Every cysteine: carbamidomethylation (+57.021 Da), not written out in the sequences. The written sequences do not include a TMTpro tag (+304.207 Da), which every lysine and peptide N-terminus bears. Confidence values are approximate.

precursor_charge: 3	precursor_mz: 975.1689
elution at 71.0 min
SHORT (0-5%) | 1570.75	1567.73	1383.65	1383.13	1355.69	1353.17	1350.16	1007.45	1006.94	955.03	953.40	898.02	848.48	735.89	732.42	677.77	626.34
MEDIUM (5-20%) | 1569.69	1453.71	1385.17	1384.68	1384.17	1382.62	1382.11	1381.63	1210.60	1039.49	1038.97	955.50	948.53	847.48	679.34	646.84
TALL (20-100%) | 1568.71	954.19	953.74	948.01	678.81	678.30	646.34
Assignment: NLTVDTYVNEN[Deamidated]GEKITNM[Oxidation]SR
How sure: 0.85
Theoretical neutral mass: 2922.4890 Da
Precursor error: -1.4 ppm
Share of listed intensity explained: 33%
Measured neutral mass: 2922.485 Da
Residues the ladder does not order: N1-V4, Y7-V8, N9-E10, G12-R20
Identified fragments:
- y9+, 1355.69
- y9++, 678.30
- y10++, 735.89
- y15++, 1038.97
- b4+, 732.42
- b5+, 847.48
- b6+, 948.53
- b8+, 1210.60
- b10+, 1453.71
- b11+, 1568.71
- y13-H2O++, 898.02
- b11+ iso1, 1569.69

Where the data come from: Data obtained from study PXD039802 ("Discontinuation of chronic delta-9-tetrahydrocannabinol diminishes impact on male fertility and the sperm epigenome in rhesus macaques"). Species of origin: Macaca mulatta. Seminal fluid proteins digested on S-Trap micro with trypsin, labelled with TMTpro 18-plex in two plexes with pooled references; 2D reversed-phase fractionation (20 fractions), 140-min LC, Orbitrap Fusion SPS-MS3. Experimental condition: run type: fraction series; material: seminal fluid; mixed conditions: pre-THC, moderate THC, heavy THC and post-discontinuation samples plus pooled reference. Protein cleavage by trypsin. What were the spectra measured on? Orbitrap Fusion. The fragment scans are low resolution (about ±0.5 m/z).